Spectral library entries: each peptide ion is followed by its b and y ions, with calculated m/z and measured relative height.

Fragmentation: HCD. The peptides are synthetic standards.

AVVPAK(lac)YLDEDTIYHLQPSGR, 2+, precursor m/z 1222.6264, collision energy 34
171.113 (43) (b2)
175.119 (10) (y1)
232.140 (4) (y2)
270.181 (10) (b3)
319.172 (4) (y3)
367.234 (4) (b4)
416.225 (100) (y4)
544.284 (34) (y5)
638.387 (7) (b6)
657.368 (30) (y6)
794.427 (44) (y7)
801.451 (4) (b7)
822.405 (2) (y14^2)
914.535 (2) (b8)
957.490 (45) (y8)
1003.995 (4) (y16^2)
1039.513 (2) (y17^2)
1070.574 (12) (y9)
1088.039 (18) (y18^2)
1137.574 (4) (y19^2)
1158.604 (3) (b10)
1171.622 (31) (y10)
1286.649 (19) (y11)
1415.691 (30) (y12)
1530.718 (32) (y13)
1643.802 (30) (y14)
1806.866 (24) (y15)

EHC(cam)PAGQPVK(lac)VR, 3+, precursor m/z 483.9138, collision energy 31
175.119 (19) (y1)
237.655 (1) (y3^2)
267.109 (13) (b2)
274.187 (3) (y2)
335.716 (36) (y5^2)
474.303 (33) (y3)
573.372 (6) (y4)
652.251 (16) (b6)
660.846 (2) (y11^2)
670.425 (100) (y5)
780.309 (1) (b7)
855.505 (1) (y7)
926.542 (1) (y8)

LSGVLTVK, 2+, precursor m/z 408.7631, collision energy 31
147.113 (89) (y1)
201.123 (3) (b2)
246.181 (35) (y2)
258.145 (38) (b3)
280.194 (1) (y5^2)
347.229 (54) (y3)
357.213 (75) (b4)
460.313 (36) (y4)
470.297 (15) (b5)
559.381 (32) (y5)
571.345 (10) (b6)
616.403 (100) (y6)
670.413 (2) (b7)

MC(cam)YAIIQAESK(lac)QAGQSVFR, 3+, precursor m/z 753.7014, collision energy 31
175.119 (18) (y1)
322.187 (6) (y2)
421.256 (4) (y3)
508.288 (4) (y4)
590.309 (3) (y10^2)
636.346 (1) (y5)
654.831 (1) (y11^2)
690.349 (1) (y12^2)
693.368 (23) (y6)
752.347 (1) (b6)
754.379 (100) (y13^2)
764.405 (22) (y7)
783.868 (12) (b13^2)
880.406 (2) (b7)
892.464 (20) (y8)
902.981 (2) (y16^2)
919.924 (1) (b16^2)
951.443 (6) (b8)
1092.580 (5) (y9)
1167.517 (1) (b10)
1179.612 (9) (y10)
1308.654 (2) (y11)
1379.691 (2) (y12)
1620.834 (1) (y14)

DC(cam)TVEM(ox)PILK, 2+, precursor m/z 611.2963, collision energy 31
147.113 (97) (y1)
260.197 (47) (y2)
373.281 (2) (y3)
373.709 (2) (y6^2)
423.244 (20) (y7^2)
470.334 (85) (y4)
617.369 (44) (y5)
746.412 (100) (y6)
845.480 (72) (y7)
946.528 (77) (y8)

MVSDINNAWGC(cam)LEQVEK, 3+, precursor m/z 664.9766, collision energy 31
147.113 (36) (y1)
231.116 (39) (b2)
276.155 (15) (y2)
318.148 (14) (b3)
373.208 (3) (y6^2)
375.224 (20) (y3)
433.175 (27) (b4)
453.223 (3) (y7^2)
481.734 (1) (y8^2)
503.282 (28) (y4)
546.259 (15) (b5)
574.774 (7) (y9^2)
632.325 (33) (y5)
660.302 (11) (b6)
667.314 (1) (y11^2)
724.335 (4) (y12^2)
745.409 (30) (y6)
774.345 (18) (b7)
845.382 (26) (b8)
905.440 (20) (y7)
931.441 (1) (y16^2)
962.461 (100) (y8)
1031.462 (1) (b9)
1088.483 (1) (b10)
1148.541 (55) (y9)
1219.578 (5) (y10)
1333.620 (2) (y11)
1361.598 (1) (b12)
1447.663 (2) (y12)